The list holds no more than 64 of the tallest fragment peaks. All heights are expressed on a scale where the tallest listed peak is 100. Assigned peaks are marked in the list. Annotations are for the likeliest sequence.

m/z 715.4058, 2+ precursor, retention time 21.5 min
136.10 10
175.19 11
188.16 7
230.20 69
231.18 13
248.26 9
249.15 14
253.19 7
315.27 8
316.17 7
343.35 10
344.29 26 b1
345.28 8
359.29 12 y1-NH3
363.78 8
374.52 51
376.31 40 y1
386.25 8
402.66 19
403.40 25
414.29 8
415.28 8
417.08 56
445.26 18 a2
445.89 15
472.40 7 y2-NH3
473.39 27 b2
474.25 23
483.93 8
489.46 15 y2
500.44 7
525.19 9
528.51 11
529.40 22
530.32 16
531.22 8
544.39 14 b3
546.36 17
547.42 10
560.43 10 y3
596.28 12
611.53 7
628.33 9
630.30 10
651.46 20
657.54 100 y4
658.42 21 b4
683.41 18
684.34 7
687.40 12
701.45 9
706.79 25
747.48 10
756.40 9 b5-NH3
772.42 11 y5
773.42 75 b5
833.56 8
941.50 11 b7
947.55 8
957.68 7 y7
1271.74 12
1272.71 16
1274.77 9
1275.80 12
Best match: (+229.16)-NEANDPALK(+229.16) - almost certain
PTMs: a TMT 6/10/11-plex tag on the N-terminus and a TMT 6/10/11-plex tag on K9
Chemical formula: C56[13C]8H106N14[15N]2O20
Calculated monoisotopic mass: 1428.7978 Da
Share of listed intensity explained: 36%
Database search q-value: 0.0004
Protein: Tyrosine-protein kinase SYK (SYK, P43405)
Residues the ladder does not order: none

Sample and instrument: The biological material was derived from Homo sapiens. Enzyme: trypsin. MS2 spectra: HCD, acquired on Orbitrap Fusion. Fragment m/z values are accurate only to about 0.5.